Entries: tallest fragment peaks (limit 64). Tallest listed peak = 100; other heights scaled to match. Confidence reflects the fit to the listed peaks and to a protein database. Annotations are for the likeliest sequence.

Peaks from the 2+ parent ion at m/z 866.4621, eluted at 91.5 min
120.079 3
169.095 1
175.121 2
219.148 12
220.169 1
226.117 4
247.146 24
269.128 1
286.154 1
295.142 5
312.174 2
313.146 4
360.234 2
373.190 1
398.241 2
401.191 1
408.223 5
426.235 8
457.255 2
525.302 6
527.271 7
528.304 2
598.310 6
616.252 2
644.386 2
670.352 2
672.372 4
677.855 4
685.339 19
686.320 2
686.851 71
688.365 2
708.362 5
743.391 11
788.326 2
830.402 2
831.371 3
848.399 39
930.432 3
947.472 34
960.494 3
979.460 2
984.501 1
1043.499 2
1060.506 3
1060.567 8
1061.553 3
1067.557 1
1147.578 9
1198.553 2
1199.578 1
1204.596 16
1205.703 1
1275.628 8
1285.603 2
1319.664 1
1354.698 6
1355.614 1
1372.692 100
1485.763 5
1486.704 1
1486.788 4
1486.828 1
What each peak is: 175.121 -> y1 +R; 312.174 -> y2 +H; 527.271 -> y4 +NT; 598.310 -> y5 +A; 685.339 -> y6 +S; 848.399 -> y7 +Y; 947.472 -> y8 +V; 1060.567 -> y9 +I; 1147.578 -> y10 +S; 1204.596 -> y11 +G; 1275.628 -> y12 +A; 1372.692 -> y13 +P; 686.851 -> y13++; 1485.763 -> y14 +I; 743.391 -> y14++; 247.146 -> b2 +FV; 360.234 -> b3 +I; 672.372 -> b7; 830.402 -> y7-H2O; 831.371 -> y7-NH3; 930.432 -> y8-NH3; 1354.698 -> y13-H2O; 677.855 -> y13-H2O++; 219.148 -> a2; 169.095 -> int. PA; 226.117 -> int. PAG; 426.235 -> int. PAGSI; 525.302 -> int. PAGSIV; 120.079 -> Imm-F
Best hit: FVIPAGSIVYSANTHR
Confidence: 0.99
Modifications: none
Monoisotopic mass: 1730.9104 Da
Precursor mass error: -0.4 ppm
Bonds covered: 13 of 15
Termini: one end was not made by the enzyme
Residues whose order the peaks leave open: F1-V2, N13-T14

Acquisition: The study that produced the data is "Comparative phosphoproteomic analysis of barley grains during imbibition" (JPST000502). Conditions of this sample: organism: Hordeum vulgare; strain: Golden Promise; material: embryo; extract: phosphopeptide enrichment (HAMMOC, titania). The proteins were cleaved with trypsin. These spectra were measured on TripleTOF 5600.